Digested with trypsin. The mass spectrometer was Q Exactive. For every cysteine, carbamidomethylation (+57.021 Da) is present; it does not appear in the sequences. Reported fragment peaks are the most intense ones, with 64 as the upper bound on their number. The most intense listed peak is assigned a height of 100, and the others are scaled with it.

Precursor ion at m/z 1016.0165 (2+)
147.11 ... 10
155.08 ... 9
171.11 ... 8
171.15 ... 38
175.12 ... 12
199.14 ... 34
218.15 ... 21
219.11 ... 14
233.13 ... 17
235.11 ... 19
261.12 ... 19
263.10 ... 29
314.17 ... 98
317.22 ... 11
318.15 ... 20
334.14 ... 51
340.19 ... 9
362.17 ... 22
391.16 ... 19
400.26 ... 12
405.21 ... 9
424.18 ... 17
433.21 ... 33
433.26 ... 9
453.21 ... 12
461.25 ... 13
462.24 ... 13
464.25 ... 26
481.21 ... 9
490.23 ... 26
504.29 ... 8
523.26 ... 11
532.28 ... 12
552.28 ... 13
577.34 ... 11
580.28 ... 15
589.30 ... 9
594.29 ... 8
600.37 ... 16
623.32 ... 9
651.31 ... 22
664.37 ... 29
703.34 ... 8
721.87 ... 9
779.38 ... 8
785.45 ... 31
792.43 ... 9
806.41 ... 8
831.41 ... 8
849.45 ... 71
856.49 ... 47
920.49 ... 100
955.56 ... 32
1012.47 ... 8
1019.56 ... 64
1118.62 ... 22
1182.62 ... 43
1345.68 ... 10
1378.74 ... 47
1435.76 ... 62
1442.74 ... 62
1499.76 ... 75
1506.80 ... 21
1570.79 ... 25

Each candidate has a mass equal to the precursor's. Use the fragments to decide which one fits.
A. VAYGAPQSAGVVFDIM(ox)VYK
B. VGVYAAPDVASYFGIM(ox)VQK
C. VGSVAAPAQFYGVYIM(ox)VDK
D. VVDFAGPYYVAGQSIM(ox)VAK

Option: D; peptide: VVDFAGPYYVAGQSIM(ox)VAK. Matched b and y ions stand at 4 for A, 1 for B, 2 for C and 21 for D.

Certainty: confident, 99%
Assigned peaks:
147.11	y(1)
155.08	internal-GP
171.11	internal-VA
171.15	a(2)
199.14	b(2)
218.15	y(2)
219.11	internal-FA
233.13	internal-PY-CO
235.11	internal-DF-CO
261.12	internal-PY
263.10	internal-DF
314.17	b(3)
317.22	y(3)
318.15	internal-GPY
334.14	internal-DFA
362.17	internal-VDF
391.16	internal-DFAG
400.26	y(4)-CH4SO
433.21	internal-VDFA
464.25	y(4)
481.21	internal-GPYY
523.26	internal-PYYV
532.28	b(5)
577.34	y(5)
589.30	b(6)
594.29	internal-PYYVA
600.37	y(6)-CH4SO
651.31	internal-PYYVAG
664.37	y(6)
721.87	y(13) 2+
785.45	y(8)-CH4SO
792.43	y(7)
831.41	b(8)-H2O
849.45	y(8)
856.49	y(9)-CH4SO
920.49	y(9)
955.56	y(10)-CH4SO
1012.47	b(9)
1019.56	y(10)
1118.62	y(11)-CH4SO
1182.62	y(11)
1345.68	y(12)
1378.74	y(13)-CH4SO
1435.76	y(14)-CH4SO
1442.74	y(13)
1499.76	y(14)
1506.80	y(15)-CH4SO
1570.79	y(15)